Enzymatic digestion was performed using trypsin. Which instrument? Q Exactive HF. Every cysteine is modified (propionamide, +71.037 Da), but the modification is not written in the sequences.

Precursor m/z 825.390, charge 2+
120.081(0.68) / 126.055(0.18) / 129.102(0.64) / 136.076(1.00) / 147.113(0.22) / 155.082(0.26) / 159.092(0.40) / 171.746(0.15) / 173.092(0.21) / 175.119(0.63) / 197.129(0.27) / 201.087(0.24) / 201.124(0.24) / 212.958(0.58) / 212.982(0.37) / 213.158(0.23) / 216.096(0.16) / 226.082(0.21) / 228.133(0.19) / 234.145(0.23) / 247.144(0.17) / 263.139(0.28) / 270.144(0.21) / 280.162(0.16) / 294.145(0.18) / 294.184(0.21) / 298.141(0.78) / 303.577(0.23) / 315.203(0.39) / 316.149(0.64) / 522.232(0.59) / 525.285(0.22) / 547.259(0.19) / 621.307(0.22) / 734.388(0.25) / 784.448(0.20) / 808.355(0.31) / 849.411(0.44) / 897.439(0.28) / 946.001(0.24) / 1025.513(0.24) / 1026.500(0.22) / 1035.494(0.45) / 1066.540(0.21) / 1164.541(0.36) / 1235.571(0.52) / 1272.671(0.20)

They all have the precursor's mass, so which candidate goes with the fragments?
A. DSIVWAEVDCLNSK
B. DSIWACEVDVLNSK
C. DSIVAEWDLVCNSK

C fits best. Ion types: b and y; matched: 5 for A, 3 for B and 10 for C.

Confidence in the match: high, 90%
Interpreted peaks:
* 147.113 = y1
* 234.145 = y2
* 522.232 = y4
* 621.307 = y5
* 734.388 = y6
* 849.411 = y7
* 1035.494 = y8
* 1164.541 = y9
* 1235.571 = y10
* 316.149 = b3
* 129.102 = y1-H2O
* 298.141 = b3-H2O
* 159.092 = Imm-W